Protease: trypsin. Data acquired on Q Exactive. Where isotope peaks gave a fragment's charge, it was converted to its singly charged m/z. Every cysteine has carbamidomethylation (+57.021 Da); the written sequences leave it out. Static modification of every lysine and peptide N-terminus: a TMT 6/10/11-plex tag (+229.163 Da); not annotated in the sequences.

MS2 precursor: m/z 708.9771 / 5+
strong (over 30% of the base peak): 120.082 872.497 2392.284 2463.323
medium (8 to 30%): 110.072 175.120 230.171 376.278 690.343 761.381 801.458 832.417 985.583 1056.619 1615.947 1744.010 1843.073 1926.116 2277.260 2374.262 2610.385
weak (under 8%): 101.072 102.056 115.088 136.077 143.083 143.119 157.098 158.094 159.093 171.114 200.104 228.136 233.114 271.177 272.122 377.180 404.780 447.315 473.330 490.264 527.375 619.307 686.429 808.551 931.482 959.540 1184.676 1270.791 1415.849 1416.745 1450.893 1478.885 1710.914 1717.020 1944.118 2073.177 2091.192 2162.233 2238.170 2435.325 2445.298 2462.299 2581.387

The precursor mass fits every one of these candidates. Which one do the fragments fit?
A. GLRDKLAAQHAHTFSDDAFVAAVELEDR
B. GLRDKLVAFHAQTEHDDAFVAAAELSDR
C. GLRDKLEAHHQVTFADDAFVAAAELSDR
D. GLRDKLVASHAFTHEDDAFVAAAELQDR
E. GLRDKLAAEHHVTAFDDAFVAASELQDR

Answer: C, GLRDKLEAHHQVTFADDAFVAAAELSDR. b and y ion matches: 1 for A, 13 for B, 20 for C, 1 for D and 1 for E.

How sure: near certain
Annotation: 2392.284 = b17, 2463.323 = b18, 120.082 = imm. F, 832.417 = y8, 1744.010 = b11, 2277.260 = b16, 175.120 = y1, 230.171 = intact tag, 761.381 = y7, 110.072 = imm. H, 1843.073 = b12, 690.343 = y6, 1926.116 = b13-H2O, 1615.947 = b10, 2374.262 = b17-H2O, 2610.385 = b19, 490.264 = y4, 2162.233 = b15, 619.307 = y5, 2445.298 = b18-H2O, 1478.885 = b9, 143.083 = int. AA, 2435.325 = a18, 931.482 = y9, 1944.118 = b13, 2091.192 = b14, 377.180 = y3, 2073.177 = b14-H2O, 102.056 = imm. E, 228.136 = int. QV, 143.119 = int. VA-CO, 158.094 = y1-NH3, 171.114 = int. VA, 1270.791 = b7, 115.088 = int. AA-CO, 101.072 = imm. Q, 1450.893 = a9